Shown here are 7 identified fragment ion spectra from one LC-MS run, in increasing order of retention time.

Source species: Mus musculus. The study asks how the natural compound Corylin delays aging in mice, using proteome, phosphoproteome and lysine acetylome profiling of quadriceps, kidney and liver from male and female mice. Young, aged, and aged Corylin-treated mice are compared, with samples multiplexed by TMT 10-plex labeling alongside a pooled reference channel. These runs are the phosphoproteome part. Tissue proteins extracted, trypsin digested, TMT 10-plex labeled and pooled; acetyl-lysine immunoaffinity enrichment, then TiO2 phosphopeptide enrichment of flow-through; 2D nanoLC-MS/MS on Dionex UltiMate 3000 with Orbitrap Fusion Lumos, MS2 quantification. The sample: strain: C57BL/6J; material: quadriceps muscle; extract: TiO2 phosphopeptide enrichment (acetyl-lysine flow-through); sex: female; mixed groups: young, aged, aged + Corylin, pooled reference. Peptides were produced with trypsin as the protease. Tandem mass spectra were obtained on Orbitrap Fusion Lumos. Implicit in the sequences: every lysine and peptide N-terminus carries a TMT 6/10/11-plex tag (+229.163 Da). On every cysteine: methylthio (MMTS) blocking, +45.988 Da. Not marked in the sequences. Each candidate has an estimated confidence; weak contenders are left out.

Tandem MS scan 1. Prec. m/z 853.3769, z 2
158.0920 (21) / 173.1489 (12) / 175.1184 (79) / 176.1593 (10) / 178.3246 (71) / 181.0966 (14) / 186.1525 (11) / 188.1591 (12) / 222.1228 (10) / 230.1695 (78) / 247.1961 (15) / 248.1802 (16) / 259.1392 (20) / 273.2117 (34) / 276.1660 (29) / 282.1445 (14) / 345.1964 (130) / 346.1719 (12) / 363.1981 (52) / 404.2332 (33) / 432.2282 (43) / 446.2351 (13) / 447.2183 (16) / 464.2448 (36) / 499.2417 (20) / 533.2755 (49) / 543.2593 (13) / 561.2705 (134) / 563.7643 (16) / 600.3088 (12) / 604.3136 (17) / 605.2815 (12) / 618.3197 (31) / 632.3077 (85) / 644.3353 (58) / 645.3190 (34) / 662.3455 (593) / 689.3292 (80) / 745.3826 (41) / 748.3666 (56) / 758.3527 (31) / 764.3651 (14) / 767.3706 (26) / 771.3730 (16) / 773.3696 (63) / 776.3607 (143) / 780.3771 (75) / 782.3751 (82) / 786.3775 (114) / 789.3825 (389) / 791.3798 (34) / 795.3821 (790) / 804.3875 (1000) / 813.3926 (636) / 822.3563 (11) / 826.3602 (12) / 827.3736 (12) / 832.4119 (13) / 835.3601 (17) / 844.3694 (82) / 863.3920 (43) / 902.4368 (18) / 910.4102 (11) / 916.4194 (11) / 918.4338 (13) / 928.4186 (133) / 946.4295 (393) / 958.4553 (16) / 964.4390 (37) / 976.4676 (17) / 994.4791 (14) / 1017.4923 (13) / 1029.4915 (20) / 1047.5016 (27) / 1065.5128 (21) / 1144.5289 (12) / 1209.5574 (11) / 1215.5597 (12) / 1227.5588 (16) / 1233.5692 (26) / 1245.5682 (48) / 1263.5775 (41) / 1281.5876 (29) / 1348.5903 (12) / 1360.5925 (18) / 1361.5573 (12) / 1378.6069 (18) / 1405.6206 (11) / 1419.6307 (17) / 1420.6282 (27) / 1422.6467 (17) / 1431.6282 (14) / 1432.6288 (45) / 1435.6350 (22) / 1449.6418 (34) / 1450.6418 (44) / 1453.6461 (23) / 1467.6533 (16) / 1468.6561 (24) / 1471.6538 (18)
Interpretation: DSEAGSST[Phospho]PTTSTR [high, 99%]
Monoisotopic mass: 1704.7406 Da | Mass error: -0.8 ppm | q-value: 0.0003 | Taxon: Mus musculus | Neutral mass: 1704.739 Da
Fragment ions: 804.3875 precursor-H3PO4(2+) | 662.3455 y6 | 946.4295 b8-H3PO4 | 776.3607 b6 | 561.2705 b3 | 345.1964 b1 | 632.3077 b4 | 844.3694 precursor-H2O(2+) | 689.3292 b5 | 175.1184 y1 | 230.1695 whole tag | 644.3353 y6-H2O | 748.3666 a6 | 363.1981 y3 | 533.2755 a3 | 1245.5682 b11-H3PO4 | 863.3920 b7 | 432.2282 b2 | 1263.5775 y13-H3PO4 | 745.3826 y7-H3PO4 | 464.2448 y4 | 645.3190 y6-NH3 | 404.2332 a2 | 758.3527 b6-H2O | 276.1660 y2 | 1047.5016 y11-H3PO4 | 158.0920 y1-NH3 | 259.1392 y2-NH3 | 604.3136 a4 | 976.4676 y10-H3PO4 | 447.2183 y4-NH3 | 832.4119 y8-H3PO4 | 543.2593 b3-H2O | 446.2351 y4-H2O | 346.1719 y3-NH3 | 1361.5573 y13 | 1144.5289 b10-H3PO4

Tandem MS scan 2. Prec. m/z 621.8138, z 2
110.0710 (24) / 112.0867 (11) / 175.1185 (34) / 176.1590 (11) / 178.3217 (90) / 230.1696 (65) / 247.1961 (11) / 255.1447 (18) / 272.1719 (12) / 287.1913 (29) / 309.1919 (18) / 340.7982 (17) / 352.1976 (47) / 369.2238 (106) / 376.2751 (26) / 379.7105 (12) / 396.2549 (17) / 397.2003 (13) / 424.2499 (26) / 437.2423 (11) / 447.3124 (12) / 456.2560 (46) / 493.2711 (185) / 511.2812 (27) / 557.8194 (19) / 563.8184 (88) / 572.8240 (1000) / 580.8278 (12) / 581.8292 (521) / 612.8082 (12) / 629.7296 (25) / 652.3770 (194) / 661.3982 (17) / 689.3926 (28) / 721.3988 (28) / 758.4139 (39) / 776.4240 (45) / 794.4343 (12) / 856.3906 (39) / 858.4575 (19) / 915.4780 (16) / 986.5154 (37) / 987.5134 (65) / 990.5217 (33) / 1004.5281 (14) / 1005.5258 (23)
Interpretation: GHS[Phospho]PVSPPR [high, 99%]
Monoisotopic mass: 1241.6121 Da | Mass error: +0.8 ppm | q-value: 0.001 | Taxon: Mus musculus | Neutral mass: 1241.613 Da
Fragment ions: 572.8240 precursor-H3PO4(2+) | 652.3770 y6 | 493.2711 b3-H3PO4 | 369.2238 y3 | 230.1696 whole tag | 352.1976 y3-NH3 | 456.2560 y4 | 776.4240 b6-H3PO4 | 856.3906 b6-H2O | 175.1185 y1 | 287.1913 b1 | 689.3926 b5-H3PO4 | 721.3988 y7-H3PO4 | 424.2499 b2 | 110.0710 imm(H) | 858.4575 y8-H3PO4 | 255.1447 y2-NH3 | 396.2549 a2 | 272.1719 y2 | 612.8082 precursor-H2O(2+) | 437.2423 b7-H3PO4(2+) | 112.0867 imm(R-NH3)

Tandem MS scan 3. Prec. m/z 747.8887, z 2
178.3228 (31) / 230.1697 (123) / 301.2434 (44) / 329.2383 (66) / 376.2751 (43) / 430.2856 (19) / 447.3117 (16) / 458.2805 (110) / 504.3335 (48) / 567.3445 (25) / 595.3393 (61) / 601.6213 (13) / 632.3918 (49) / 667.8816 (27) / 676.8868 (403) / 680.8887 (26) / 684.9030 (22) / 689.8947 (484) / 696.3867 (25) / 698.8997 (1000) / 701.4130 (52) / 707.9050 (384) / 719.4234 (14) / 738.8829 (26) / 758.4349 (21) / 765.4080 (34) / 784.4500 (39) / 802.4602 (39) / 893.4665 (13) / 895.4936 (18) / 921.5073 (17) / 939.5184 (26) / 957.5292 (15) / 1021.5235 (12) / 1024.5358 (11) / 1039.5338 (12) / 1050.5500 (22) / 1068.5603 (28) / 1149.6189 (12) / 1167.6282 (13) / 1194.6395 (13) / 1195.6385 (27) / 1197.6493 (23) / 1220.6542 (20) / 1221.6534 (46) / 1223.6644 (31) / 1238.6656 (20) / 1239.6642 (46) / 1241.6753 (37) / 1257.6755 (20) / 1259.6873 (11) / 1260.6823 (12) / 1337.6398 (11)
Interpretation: VEHTS[Phospho]QGAK [fairly high, 95%]; alternatively VEHT[Phospho]SQGAK [very low, 5%]
Monoisotopic mass: 1493.7645 Da | Mass error: -1.1 ppm | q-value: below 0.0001 | Neutral mass: 1493.763 Da
Fragment ions, taking the likeliest candidate: 698.8997 precursor-H3PO4(2+) | 230.1697 whole tag | 458.2805 b2 | 329.2383 b1 | 595.3393 b3 | 701.4130 y5-H3PO4 | 632.3918 y4 | 504.3335 y3 | 301.2434 a1 | 376.2751 y1 | 802.4602 y6-H3PO4 | 765.4080 b5-H3PO4 | 1068.5603 y8-H3PO4 | 939.5184 y7-H3PO4 | 738.8829 precursor-H2O(2+) | 696.3867 b4 | 567.3445 a3 | 430.2856 a2 | 447.3117 y2 | 893.4665 b6-H3PO4 | 1021.5235 b8-H3PO4

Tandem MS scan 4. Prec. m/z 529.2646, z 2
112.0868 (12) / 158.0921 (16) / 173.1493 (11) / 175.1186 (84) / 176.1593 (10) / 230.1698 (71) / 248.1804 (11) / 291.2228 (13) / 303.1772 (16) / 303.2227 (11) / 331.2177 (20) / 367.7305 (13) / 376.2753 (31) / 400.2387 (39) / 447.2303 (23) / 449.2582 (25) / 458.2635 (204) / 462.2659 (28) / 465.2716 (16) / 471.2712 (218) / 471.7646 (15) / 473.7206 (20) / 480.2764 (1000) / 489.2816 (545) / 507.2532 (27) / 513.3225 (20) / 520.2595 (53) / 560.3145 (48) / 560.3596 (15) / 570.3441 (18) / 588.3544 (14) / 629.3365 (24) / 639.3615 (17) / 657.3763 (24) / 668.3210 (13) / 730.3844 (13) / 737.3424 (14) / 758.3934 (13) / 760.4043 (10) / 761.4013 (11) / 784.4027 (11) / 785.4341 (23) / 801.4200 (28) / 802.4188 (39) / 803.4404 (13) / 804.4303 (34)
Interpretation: TS[Phospho]LGSQR [high, 98%]
Monoisotopic mass: 1056.5168 Da | Mass error: -2.0 ppm | Taxon: Mus musculus | Neutral mass: 1056.515 Da
Fragment ions: 480.2764 precursor-H3PO4(2+) | 175.1186 y1 | 230.1698 whole tag | 520.2595 precursor-H2O(2+) | 560.3145 y5 | 400.2387 b2-H3PO4 | 657.3763 b5-H3PO4 | 629.3365 y6-H3PO4 | 447.2303 y4 | 785.4341 b6-H3PO4 | 331.2177 b1 | 513.3225 b3-H3PO4 | 570.3441 b4-H3PO4 | 303.1772 y2 | 158.0921 y1-NH3 | 737.3424 b5-H2O | 668.3210 b4 | 112.0868 imm(R-NH3) | 303.2227 a1

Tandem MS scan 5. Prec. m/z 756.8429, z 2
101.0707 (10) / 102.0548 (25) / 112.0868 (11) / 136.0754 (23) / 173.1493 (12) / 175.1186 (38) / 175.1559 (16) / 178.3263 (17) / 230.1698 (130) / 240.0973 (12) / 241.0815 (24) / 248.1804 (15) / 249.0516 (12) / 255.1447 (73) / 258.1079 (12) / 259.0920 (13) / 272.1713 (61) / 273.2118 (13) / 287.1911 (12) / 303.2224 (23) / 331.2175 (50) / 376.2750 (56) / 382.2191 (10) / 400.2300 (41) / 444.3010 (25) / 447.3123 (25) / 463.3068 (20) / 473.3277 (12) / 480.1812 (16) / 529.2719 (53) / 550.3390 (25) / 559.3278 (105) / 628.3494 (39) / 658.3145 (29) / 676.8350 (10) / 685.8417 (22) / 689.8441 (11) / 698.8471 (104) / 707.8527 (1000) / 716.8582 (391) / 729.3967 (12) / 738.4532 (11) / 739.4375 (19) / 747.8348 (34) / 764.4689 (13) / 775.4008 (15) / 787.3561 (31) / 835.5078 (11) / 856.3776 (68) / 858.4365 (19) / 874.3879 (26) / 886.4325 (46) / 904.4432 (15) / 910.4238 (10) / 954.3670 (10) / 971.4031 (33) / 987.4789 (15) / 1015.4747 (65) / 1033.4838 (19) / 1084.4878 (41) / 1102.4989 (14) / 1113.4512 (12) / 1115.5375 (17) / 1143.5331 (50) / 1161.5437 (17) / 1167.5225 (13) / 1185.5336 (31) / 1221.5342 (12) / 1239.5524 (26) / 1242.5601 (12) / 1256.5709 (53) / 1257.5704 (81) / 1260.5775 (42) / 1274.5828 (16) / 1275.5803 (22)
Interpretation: TLDS[Phospho]EEEQPR [high, 99%]
Monoisotopic mass: 1511.6708 Da | Mass error: +0.3 ppm | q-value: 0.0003 | Taxon: Mus musculus | Neutral mass: 1511.671 Da
Fragment ions: 707.8527 precursor-H3PO4(2+) | 230.1698 whole tag | 559.3278 b3 | 255.1447 y2-NH3 | 856.3776 y7-H3PO4 | 1015.4747 b7-H3PO4 | 272.1713 y2 | 529.2719 y4 | 1143.5331 b8-H3PO4 | 331.2175 b1 | 886.4325 b6-H3PO4 | 400.2300 y3 | 1084.4878 y9-H3PO4 | 628.3494 b4-H3PO4 | 175.1186 y1 | 747.8348 precursor-H2O(2+) | 971.4031 y8-H3PO4 | 787.3561 y6 | 658.3145 y5 | 102.0548 imm(E) | 444.3010 b2 | 241.0815 int. EE-H2O | 303.2224 a1 | 259.0920 int. EE | 240.0973 int. EQ-H2O | 258.1079 int. EQ | 1113.4512 b7 | 112.0868 imm(R-NH3) | 382.2191 y3-H2O | 101.0707 imm(Q)

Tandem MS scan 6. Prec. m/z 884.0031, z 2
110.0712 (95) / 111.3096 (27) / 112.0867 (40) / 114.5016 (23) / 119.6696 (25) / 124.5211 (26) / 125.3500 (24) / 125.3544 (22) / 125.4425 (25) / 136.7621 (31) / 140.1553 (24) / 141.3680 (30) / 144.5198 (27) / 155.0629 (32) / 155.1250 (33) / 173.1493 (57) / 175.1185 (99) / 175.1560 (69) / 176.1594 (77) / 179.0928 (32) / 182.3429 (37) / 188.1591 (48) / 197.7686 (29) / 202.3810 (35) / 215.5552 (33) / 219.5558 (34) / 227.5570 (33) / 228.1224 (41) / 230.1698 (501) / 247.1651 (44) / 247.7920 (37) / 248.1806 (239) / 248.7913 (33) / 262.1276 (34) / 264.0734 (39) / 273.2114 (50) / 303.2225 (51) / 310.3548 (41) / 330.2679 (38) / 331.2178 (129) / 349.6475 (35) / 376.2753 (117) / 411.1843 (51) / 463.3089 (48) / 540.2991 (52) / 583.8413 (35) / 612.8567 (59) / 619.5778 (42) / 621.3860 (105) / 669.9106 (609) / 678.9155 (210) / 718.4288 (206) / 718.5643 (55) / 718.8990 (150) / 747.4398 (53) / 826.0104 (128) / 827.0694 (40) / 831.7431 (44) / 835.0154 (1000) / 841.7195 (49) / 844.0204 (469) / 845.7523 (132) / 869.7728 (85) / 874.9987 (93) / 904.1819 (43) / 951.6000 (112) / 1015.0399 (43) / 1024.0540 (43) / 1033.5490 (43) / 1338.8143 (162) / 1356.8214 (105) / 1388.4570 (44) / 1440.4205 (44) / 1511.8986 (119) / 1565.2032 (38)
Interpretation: TPPKS[Phospho]PSASK [fairly high, 95%]
Monoisotopic mass: 1765.9948 Da | Mass error: -1.8 ppm | Taxon: Mus musculus | Neutral mass: 1765.992 Da
Fragment ions: 835.0154 precursor-H3PO4(2+) | 669.9106 y9-H3PO4(2+) | 230.1698 whole tag | 718.4288 y5 | 1338.8143 y9-H3PO4 | 718.8990 y9(2+) | 331.2178 b1 | 376.2753 y1 | 951.6000 b5-H3PO4 | 874.9987 precursor-H2O(2+) | 303.2225 a1 | 463.3089 y2

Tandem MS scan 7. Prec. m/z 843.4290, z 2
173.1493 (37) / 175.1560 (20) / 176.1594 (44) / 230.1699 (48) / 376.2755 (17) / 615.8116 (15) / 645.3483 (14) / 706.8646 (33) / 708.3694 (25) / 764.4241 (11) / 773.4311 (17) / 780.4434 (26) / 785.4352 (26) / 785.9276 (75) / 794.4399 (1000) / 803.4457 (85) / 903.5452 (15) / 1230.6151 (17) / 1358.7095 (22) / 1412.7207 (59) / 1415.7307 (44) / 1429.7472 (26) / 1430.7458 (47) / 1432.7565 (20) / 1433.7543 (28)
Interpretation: S[Phospho]QEELREEK [fairly high, 90%]
Monoisotopic mass: 1684.8439 Da | Mass error: -0.3 ppm | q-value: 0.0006 | Taxon: Mus musculus | Neutral mass: 1684.843 Da
Fragment ions: 794.4399 precursor-H3PO4(2+) | 230.1699 whole tag | 773.4311 y4-NH3 | 376.2755 y1 | 903.5452 y5 | 645.3483 y8(2+)